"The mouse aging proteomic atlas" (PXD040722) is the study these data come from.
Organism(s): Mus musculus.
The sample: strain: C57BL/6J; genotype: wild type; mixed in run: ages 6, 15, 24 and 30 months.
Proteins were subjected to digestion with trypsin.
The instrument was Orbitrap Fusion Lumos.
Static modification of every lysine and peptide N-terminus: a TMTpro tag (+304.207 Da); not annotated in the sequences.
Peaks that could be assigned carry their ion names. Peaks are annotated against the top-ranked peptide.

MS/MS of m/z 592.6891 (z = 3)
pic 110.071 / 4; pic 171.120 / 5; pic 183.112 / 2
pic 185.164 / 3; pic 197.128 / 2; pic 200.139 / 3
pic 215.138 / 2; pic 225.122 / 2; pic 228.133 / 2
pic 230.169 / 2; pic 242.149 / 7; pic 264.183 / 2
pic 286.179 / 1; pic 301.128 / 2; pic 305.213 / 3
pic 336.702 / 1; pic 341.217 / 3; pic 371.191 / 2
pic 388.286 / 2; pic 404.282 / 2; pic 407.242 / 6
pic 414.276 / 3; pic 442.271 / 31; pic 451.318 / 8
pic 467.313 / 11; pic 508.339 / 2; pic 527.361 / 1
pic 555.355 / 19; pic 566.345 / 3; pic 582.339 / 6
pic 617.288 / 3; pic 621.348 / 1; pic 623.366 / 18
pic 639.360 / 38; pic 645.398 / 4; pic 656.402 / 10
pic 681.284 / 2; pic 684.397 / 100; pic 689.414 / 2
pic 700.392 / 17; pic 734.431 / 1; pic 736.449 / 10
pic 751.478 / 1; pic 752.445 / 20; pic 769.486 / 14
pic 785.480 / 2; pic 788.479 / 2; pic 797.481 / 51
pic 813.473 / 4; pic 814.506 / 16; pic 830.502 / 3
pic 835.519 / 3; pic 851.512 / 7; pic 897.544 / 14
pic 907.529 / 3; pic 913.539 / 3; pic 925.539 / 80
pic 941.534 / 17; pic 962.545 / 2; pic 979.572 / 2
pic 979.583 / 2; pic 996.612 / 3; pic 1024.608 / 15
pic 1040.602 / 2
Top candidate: unassigned